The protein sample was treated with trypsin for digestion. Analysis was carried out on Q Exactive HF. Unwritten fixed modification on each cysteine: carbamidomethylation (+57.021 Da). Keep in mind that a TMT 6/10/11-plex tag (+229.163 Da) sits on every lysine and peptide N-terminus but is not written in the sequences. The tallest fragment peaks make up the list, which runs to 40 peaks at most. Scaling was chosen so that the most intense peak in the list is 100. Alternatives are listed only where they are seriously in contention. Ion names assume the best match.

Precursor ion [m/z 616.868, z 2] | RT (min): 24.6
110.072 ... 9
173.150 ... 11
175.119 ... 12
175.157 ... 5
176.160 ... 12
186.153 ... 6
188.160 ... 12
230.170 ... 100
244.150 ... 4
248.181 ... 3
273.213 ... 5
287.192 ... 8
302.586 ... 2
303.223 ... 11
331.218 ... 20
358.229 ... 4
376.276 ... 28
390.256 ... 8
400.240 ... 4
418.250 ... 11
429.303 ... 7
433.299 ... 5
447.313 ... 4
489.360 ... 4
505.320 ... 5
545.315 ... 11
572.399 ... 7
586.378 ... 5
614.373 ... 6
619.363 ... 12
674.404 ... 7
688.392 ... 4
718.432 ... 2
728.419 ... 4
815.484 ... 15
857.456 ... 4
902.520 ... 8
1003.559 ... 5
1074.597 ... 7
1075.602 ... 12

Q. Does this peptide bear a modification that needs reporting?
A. No, none.

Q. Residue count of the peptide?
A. 7 residues in total.

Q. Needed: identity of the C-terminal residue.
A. K, lysine.

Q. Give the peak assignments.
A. y1 +K (376.276); y2 +E (505.320); y3 +N (619.363); y4 +V (718.432); y5 +P (815.484); y6 +S (902.520); b1 +T (331.218); b2 +S (418.250); b4 +PV (614.373); b5 +N (728.419); b6 +E (857.456); b2-H2O (400.240); a1 (303.223); a2 (390.256); a4 (586.378); whole tag (230.170)

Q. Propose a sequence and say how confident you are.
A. TSPVNEK, probability 99%

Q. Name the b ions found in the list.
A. b1, b2, b4, b5 and b6.

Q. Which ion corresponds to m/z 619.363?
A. At m/z 619.363: y3, corresponding to the last 3 residues (NEK), charge 1+.

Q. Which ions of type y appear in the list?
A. y1, y2, y3, y4, y5 and y6.

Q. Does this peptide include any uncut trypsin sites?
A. None were missed.